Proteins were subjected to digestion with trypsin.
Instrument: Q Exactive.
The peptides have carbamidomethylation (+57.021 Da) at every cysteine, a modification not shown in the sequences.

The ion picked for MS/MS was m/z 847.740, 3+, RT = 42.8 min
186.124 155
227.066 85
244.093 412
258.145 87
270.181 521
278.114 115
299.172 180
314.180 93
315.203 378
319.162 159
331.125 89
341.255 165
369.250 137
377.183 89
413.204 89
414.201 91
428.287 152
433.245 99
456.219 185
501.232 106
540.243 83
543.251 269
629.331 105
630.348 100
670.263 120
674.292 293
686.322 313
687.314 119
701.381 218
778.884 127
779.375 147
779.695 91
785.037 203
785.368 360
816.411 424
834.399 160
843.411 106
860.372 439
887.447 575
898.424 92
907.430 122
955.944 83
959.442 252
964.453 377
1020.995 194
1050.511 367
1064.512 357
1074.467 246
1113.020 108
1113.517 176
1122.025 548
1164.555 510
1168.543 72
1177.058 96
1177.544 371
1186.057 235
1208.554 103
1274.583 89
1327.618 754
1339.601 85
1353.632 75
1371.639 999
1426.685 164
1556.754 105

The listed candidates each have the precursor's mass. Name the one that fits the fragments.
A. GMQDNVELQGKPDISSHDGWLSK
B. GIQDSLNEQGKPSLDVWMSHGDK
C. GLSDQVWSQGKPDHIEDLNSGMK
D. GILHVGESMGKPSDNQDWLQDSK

B (GIQDSLNEQGKPSLDVWMSHGDK). A count of matched b and y ions gives 2 for A, 21 for B, 4 for C and 1 for D.

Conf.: high
Peak identities:
ion	m/z
int GK	186.12
int QD	244.09
b3	299.17
int QGK	314.18
y3	319.16
int QDS	331.13
int PSLD	413.20
b4	414.20
y4	456.22
b5	501.23
y5	543.25
y6	674.29
y12^2	686.32
y14^2	778.88
y14^2 iso1	779.38
y15-17^2	834.40
y7	860.37
y16-18^2	898.42
y16^2	907.43
y17-17^2	955.94
y8	959.44
y17^2	964.45
y18^2	1021.00
y19^2	1064.51
y9	1074.47
y20-18^2	1113.02
y20-17^2	1113.52
y20^2	1122.03
y21-18^2	1177.06
y21-17^2	1177.54
y21^2	1186.06
y11	1274.58
y12-18	1353.63
y12	1371.64
y14	1556.75